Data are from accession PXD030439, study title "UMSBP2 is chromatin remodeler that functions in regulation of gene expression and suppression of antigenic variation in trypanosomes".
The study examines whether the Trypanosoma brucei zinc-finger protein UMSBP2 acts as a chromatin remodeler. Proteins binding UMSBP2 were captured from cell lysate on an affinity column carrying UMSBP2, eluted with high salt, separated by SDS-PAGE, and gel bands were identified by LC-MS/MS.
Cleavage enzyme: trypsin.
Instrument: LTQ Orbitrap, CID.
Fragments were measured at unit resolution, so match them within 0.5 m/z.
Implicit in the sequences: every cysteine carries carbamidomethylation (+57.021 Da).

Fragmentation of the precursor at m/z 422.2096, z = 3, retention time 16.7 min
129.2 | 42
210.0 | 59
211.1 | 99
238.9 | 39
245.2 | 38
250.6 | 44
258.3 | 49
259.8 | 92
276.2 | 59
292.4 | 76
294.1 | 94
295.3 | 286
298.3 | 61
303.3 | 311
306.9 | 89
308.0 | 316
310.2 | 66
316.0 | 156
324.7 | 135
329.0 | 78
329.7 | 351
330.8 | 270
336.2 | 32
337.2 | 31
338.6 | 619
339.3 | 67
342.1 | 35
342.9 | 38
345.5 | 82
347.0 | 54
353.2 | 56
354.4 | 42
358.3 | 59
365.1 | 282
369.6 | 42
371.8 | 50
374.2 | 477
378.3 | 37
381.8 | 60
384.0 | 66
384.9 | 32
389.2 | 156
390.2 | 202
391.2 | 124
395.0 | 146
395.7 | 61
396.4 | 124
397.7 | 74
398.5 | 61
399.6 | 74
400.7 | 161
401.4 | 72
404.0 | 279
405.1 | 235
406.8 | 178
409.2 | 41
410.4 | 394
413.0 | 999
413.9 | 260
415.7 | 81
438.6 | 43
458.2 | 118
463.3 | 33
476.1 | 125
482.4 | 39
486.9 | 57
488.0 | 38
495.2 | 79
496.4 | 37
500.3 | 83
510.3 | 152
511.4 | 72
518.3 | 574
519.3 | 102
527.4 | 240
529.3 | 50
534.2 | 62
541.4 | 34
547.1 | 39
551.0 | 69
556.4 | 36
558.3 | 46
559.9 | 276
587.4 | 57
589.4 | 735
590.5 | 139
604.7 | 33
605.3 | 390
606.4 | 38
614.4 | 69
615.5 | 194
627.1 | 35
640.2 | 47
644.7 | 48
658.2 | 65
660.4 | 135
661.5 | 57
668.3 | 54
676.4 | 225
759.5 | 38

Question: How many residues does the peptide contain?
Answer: It has 11 residues.

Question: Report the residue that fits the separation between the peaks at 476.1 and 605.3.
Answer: Between the peaks lies a gap of 129.2, matching glutamate (E), for which the residue mass is 129.0.

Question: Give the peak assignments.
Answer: 389.2 y3 +LEK, 518.3 y4 +E, 259.8 y4^2+, 589.4 y5 +A, 295.3 y5^2+, 660.4 y6 +A, 476.1 b4, 605.3 b5 +E, 303.3 b5^2+, 676.4 b6 +A, 338.6 b6^2+, 374.2 b7^2+ +A, 500.3 y4-18, 329.7 b6-18^2+, 559.9 b10^2+ or y10-18^2+, 519.3 y4 isotope, 590.5 y5 isotope, 606.4 b5 isotope, 661.5 y6 isotope

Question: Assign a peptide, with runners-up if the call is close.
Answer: KM(ox)AEEAAELEK
How sure: almost certain, 99%